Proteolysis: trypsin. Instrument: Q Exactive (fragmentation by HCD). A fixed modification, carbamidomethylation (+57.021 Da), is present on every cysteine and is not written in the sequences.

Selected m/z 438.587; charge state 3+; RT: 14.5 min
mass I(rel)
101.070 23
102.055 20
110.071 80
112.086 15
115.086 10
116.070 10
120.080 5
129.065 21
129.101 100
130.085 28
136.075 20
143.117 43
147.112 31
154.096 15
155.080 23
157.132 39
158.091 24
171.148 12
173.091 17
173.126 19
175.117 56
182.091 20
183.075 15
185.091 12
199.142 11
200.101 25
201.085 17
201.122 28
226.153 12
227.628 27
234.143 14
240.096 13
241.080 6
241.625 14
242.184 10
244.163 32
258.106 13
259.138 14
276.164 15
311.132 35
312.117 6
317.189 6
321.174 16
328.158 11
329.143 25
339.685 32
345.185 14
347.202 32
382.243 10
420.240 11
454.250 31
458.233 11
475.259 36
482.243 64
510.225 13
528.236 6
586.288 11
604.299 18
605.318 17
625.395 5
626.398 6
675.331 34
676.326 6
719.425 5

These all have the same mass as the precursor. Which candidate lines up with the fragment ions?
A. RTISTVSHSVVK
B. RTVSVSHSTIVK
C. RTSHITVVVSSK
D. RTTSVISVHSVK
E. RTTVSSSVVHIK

C.

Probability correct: 0.99
Marked peaks:
147.112: y1
234.143: y2
321.174: y3
420.240: y4
719.425: y7
345.185: b3
482.243: b4
241.625: b4²⁺
129.101: y1-H2O
130.085: y1-NH3
328.158: b3-NH3
339.685: b6-H2O²⁺
317.189: a3
454.250: a4
110.071: imm H
112.086: imm R-NH3
Another precursor seems to contribute: QAQEAIAEQATR (3+, m/z 439.22): y1 175.117, b2 200.101, y2 276.164, y3 347.202, y4 475.259, b5 528.236, y5 604.299, y6 675.331